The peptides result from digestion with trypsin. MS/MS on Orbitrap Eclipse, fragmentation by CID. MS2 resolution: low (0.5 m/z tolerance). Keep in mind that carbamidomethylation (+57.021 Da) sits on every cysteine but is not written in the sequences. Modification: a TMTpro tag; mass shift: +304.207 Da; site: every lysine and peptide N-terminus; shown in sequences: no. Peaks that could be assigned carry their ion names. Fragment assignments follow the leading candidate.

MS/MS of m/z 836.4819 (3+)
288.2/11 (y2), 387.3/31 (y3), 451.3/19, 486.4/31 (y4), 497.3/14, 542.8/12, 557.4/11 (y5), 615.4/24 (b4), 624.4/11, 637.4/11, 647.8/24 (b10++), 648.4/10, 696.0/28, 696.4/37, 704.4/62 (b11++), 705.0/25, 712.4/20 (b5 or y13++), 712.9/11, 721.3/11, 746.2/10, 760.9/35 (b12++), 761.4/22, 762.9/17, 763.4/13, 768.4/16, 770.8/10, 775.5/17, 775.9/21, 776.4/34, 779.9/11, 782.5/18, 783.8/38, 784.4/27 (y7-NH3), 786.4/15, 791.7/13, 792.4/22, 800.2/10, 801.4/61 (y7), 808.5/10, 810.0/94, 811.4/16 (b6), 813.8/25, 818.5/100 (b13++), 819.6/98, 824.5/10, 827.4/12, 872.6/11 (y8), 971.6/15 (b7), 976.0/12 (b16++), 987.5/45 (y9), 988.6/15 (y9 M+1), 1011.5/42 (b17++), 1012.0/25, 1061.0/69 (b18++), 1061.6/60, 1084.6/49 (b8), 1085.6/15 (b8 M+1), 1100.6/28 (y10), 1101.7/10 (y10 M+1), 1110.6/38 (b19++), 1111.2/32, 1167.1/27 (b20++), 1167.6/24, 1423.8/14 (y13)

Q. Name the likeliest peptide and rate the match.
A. AAPAPVCLPLLLDADEAVVLR - almost certain

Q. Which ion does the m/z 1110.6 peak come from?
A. m/z 1110.6: b19++, the first 19 residues (AAPAPVCLPLLLDADEAVV), charge 2+.

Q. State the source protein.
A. Alpha-glucosidase/glycosyl hydrolase (KY5_0699, A0A291Q2K4), residues 528 to 548.

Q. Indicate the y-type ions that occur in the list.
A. y2, y3, y4, y5, y7, y8, y9, y10 and y13.